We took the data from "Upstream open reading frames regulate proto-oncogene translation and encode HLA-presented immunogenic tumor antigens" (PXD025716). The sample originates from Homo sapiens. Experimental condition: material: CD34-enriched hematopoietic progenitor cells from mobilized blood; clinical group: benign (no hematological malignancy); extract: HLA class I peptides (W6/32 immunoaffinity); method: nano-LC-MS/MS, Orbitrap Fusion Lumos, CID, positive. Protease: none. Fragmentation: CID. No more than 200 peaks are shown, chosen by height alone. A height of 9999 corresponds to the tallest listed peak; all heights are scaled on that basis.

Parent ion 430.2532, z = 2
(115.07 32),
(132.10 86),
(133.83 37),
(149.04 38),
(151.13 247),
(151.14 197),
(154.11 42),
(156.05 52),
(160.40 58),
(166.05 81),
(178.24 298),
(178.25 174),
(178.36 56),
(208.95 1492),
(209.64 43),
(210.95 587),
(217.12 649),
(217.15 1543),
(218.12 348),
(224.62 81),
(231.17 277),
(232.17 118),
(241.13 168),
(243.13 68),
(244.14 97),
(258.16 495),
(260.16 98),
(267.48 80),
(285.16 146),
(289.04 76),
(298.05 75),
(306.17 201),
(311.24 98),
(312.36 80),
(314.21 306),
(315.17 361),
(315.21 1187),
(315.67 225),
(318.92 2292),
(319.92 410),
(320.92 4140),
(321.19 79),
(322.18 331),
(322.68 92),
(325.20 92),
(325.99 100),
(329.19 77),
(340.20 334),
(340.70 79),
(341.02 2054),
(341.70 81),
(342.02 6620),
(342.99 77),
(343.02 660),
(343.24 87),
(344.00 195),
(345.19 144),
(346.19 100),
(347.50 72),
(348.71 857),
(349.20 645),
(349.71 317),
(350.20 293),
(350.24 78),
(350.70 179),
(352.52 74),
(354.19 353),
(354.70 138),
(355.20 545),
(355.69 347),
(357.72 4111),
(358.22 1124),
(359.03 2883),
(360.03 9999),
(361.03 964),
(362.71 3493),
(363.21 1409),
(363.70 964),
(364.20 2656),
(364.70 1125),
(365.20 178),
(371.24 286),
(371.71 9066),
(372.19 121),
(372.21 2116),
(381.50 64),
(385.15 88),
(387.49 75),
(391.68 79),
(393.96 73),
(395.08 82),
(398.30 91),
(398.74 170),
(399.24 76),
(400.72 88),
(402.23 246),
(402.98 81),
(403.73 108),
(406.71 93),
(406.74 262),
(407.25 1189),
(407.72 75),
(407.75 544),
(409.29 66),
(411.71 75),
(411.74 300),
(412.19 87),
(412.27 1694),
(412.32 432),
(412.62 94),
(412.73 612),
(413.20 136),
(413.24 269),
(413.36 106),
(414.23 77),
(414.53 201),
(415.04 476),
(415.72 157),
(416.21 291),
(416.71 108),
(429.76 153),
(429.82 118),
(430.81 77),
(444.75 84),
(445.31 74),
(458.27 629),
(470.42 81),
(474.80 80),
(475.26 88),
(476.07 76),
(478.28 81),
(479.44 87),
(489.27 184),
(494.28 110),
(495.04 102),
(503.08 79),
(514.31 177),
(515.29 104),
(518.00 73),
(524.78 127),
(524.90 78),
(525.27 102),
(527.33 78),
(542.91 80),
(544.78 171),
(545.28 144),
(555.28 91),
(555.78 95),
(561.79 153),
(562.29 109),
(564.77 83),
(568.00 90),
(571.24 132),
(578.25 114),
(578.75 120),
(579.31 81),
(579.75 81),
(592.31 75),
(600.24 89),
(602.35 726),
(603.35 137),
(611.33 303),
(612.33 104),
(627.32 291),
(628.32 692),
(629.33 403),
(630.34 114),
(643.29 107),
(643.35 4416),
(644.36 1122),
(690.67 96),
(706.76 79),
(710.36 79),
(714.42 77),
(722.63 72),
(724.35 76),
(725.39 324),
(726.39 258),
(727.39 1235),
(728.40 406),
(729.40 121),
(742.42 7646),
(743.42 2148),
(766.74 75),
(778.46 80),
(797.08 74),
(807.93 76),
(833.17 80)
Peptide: TRISGQVV (confidence 99%)
Modified residues: none
Molecular formula: C36H66N12O12
Calculated monoisotopic mass: 858.4923 Da
Protein: DNA replication licensing factor MCM6 (MCM6, Q14566)
Residues: 135-142
Protein's organism: Homo sapiens
Residues the ladder does not order: T1-R2
Fragment assignments: y(2) = 217.15; b(2)-17 = 241.13; b(2) = 258.16; GQV internal = 285.16; b(6)^2+ = 322.18; b(6)^2+ iso1 = 322.68; a(3) = 343.24; b(7)-18^2+ = 362.71; b(3) = 371.24; b(7)^2+ = 371.71; SGQV internal = 372.19; b(7)^2+ iso1 = 372.21; y(4) = 402.23; b(4) = 458.27; y(5) = 489.27; b(5) = 515.29; y(6) = 602.35; y(6) iso1 = 603.35; b(6) = 643.35; b(6) iso1 = 644.36; a(7) = 714.42; b(7)-17 = 725.39; b(7) = 742.42; b(7) iso1 = 743.42